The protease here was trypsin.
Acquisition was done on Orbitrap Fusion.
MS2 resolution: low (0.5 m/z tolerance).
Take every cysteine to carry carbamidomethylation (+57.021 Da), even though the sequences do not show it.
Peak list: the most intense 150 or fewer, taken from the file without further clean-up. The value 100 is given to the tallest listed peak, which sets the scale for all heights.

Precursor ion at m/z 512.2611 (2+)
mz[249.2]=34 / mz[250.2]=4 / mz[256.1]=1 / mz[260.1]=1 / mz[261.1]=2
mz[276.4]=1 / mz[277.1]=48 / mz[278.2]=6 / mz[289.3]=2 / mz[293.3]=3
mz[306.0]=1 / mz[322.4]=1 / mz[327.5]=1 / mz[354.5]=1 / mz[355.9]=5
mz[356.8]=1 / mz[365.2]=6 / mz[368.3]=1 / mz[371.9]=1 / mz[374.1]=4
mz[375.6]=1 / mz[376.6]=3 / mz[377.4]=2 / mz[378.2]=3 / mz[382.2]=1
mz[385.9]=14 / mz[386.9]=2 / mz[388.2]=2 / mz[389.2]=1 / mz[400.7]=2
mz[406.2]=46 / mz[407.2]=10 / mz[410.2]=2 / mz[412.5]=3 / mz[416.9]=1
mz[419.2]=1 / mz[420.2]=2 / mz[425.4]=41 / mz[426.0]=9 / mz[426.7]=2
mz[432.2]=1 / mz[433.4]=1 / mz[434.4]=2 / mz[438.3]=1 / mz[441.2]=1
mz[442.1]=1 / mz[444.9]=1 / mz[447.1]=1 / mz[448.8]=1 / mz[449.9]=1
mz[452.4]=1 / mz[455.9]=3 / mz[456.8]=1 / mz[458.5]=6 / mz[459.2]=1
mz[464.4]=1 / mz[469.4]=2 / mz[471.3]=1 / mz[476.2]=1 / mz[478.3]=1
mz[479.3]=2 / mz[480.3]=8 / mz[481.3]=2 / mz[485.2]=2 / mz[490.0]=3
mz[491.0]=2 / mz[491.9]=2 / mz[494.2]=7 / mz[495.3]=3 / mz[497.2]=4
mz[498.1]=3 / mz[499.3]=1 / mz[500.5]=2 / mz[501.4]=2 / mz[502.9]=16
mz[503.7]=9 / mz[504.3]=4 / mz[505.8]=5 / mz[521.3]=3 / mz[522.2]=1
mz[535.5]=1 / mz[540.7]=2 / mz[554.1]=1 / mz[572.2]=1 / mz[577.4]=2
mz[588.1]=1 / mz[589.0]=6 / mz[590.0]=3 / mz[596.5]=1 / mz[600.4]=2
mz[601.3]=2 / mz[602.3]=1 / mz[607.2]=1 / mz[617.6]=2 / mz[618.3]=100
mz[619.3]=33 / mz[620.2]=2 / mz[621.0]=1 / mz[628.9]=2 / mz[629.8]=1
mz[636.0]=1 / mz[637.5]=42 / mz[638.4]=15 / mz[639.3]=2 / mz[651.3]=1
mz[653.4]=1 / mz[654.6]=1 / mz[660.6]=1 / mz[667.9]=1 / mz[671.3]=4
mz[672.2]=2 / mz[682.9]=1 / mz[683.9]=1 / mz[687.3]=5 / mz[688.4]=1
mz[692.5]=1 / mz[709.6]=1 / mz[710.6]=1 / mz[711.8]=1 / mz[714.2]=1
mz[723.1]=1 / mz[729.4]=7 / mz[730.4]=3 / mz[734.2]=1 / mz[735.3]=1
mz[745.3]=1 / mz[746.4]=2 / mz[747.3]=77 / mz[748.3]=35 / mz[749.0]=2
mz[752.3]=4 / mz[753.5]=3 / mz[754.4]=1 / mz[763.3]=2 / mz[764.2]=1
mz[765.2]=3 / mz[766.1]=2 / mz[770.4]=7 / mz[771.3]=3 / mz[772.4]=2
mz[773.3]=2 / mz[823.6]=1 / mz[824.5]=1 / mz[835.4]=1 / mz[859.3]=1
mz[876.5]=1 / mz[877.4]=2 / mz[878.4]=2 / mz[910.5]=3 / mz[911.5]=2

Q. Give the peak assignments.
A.
261.1  y2 +NK
521.3  y4 +PY
618.3  y5 +P
747.3  y6 +E
910.5  y7 +Y
277.1  b2 +LY
406.2  b3 +E
763.3  b6 +PPY
504.3  y4-NH3
601.3  y5-NH3
729.4  y6-H2O
388.2  b3-H2O
485.2  b4-H2O
249.2  a2
378.2  a3
522.2  y4+i
602.3  y5-NH3+i
619.3  y5+i
748.3  y6+i
764.2  b6+i
911.5  y7+i

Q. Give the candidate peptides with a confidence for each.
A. LYEPPYNK - 99%

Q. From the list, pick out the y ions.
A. y2, y4, y5, y6 and y7.